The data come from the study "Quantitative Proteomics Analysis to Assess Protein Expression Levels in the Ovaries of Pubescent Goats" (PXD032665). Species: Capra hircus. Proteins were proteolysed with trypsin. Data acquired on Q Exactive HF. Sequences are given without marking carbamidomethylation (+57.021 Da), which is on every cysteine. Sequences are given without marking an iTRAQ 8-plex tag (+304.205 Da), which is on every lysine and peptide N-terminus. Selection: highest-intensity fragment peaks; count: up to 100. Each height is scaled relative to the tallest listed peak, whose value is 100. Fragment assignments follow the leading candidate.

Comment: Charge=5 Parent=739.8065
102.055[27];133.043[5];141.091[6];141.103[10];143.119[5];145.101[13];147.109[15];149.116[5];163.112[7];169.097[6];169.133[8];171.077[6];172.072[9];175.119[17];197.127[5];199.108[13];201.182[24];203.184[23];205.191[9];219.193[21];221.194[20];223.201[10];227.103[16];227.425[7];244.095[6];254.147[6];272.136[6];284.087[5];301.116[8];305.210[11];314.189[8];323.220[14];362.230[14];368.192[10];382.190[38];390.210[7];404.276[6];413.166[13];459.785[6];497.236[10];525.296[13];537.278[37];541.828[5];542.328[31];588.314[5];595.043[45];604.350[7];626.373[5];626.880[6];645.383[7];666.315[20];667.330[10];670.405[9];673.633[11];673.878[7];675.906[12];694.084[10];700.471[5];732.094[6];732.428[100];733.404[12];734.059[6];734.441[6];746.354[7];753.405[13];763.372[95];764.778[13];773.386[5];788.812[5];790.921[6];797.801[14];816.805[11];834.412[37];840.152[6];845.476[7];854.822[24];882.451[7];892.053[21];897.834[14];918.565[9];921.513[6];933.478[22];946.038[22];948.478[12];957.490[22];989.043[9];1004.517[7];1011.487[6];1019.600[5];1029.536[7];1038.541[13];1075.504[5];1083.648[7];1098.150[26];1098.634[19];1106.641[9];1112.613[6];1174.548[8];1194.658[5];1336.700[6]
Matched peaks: 175.119 = y1+ +R, 390.210 = y3+ +TN, 537.278 = y4+ +F, 666.315 = y5+ +E, 763.372 = y6+ +P, 382.190 = y6++, 834.412 = y7+ +A, 933.478 = y8+ +V, 1004.517 = y9+ +A, 1083.648 = b5+, 542.328 = b5++, 626.373 = b7++ +PA, 675.906 = b8++ +V, 892.053 = b9++ +K, 595.043 = b9+++, 670.405 = b11+++ +PE, 694.084 = b12+++ +A, 1098.150 = b13++ +D, 732.428 = b13+++, 764.778 = b14+++ +P, 797.801 = b15+++ +V, 816.805 = b16+++ +G, 854.822 = b17+++ +N, 897.834 = b18+++ +E, 921.513 = b19+++ +A, 272.136 = y2-NH3+, 746.354 = y6-NH3+, 141.103 = internal PA-CO, 169.097 = internal PA, 169.133 = internal PV-CO, 172.072 = internal GN, 197.127 = internal PV, 199.108 = internal PE-CO, 227.103 = internal PE, 254.147 = internal PVG, 368.192 = internal PVGN, 413.166 = internal PEAD, 497.236 = internal PVGNE, 102.055 = immonium E, 305.210 = intact tag, 626.880 = b7++ isotope
Ranking:
  STSAKPAVKPEADPVGNEAVAPEFTNR - confident, 99%
Monoisotopic mass: 3694.0094 Da | Mass error: -3.6 ppm | Explained intensity: 59% | Peptide ends: one end was not made by the enzyme | Residues whose order the peaks leave open: S1-K5, P6-A7, P10-E11, T25-N26